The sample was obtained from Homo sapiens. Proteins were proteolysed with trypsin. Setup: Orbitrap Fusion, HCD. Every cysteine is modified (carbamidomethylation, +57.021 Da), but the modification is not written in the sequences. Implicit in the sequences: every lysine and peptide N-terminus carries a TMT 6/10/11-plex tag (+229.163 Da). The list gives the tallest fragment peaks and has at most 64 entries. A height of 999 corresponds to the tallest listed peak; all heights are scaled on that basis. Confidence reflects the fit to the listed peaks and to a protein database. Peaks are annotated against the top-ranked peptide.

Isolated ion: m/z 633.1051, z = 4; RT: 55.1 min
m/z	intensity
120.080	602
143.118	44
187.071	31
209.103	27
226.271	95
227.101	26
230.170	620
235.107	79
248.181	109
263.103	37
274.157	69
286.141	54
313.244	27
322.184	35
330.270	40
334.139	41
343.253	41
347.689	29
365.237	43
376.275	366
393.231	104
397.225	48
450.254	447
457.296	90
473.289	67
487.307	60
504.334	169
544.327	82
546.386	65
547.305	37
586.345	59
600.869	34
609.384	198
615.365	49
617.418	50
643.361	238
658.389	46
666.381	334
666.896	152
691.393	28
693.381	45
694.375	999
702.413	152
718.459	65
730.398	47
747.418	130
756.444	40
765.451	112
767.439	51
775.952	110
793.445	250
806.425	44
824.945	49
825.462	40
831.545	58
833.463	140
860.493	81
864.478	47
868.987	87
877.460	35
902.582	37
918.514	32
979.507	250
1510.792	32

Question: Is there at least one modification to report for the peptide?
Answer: None.

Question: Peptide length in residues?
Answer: The peptide has 16 residues.

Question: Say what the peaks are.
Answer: y1 +K = 376.28 | y2 +Q = 504.33 | y4 +NE = 747.42 | y5 +L = 860.49 | y6 2+ +K = 609.38 | y7 2+ +D = 666.90 | y8 2+ +A = 702.41 | y9 2+ +F = 775.95 | y10 2+ +D = 833.46 | y11 2+ +A = 868.99 | y12 2+ +V = 918.51 | b1 +Y = 393.23 | b2 +G = 450.25 | b3 +P = 547.31 | b4 +F = 694.38 | b5 +V = 793.45 | b6 +A = 864.48 | b7 +D = 979.51 | y2-NH3 = 487.31 | y3-H2O = 615.37 | y4-NH3 = 730.40 | y6-NH3 2+ = 600.87 | y7-NH3 2+ = 658.39 | y9-NH3 2+ = 767.44 | y10-NH3 2+ = 824.95 | a1 = 365.24 | a4 = 666.38 | a5 = 765.45 | internal AD = 187.07 | internal DF-CO = 235.11 | internal DF = 263.10 | internal VAD = 286.14 | internal ADF = 334.14 | internal DK = 473.29 | internal ADK = 544.33 | internal FADK = 691.39 | imm(F) = 120.08 | tag ion = 230.17

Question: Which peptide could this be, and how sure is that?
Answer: YGPFVADFADKLNEQK 99%

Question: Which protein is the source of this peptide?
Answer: ATP synthase peripheral stalk subunit b, mitochondrial (ATP5PB, P24539), residues 116 to 131.